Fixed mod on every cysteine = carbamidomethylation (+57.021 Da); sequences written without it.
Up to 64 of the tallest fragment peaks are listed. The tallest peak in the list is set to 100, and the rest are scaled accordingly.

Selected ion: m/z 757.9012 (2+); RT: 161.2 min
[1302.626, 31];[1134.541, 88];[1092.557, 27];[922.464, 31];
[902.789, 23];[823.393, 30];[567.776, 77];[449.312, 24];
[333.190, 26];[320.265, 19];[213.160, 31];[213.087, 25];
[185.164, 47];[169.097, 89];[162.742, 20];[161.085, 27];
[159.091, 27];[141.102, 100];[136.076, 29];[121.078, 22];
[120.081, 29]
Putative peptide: IVPAPDVDVEFWK
Posterior probability: 0.90
Modifications: none
Precursor mass error: +4.1 ppm
Share of listed intensity explained: 77%
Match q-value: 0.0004
Protein: Sugar phosphate transporter domain-containing protein (LOC112281772, A0A2K1KMX0)
Position in protein: 179-191
Stretches of unproven order: I1-V2, P3-A4, P5-D6, D8-F11, W12-K13
Fragment matches:
[1302.626, 31] y11;[1134.541, 88] y9;[1092.557, 27] ?;[922.464, 31] y7;
[902.789, 23] ?;[823.393, 30] y6;[567.776, 77] y9++;[449.312, 24] ?;
[333.190, 26] y2;[320.265, 19] ?;[213.160, 31] b2;[213.087, 25] int PD;
[185.164, 47] a2;[169.097, 89] int PA;[162.742, 20] ?;[161.085, 27] ?;
[159.091, 27] W immonium;[141.102, 100] int PA-CO;[136.076, 29] ?;[121.078, 22] ?;
[120.081, 29] F immonium

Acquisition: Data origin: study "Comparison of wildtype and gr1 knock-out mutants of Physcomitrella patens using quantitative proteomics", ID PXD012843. The origin of the sample is Physcomitrium patens. Sample conditions: material: protonema; treatment: high light; time: 1 h; mixed genotypes: wild type background (plastid roGFP2 sensor line) and gr1 knockout. The sample was digested using trypsin. Spectra from Q Exactive, fragmentation method HCD.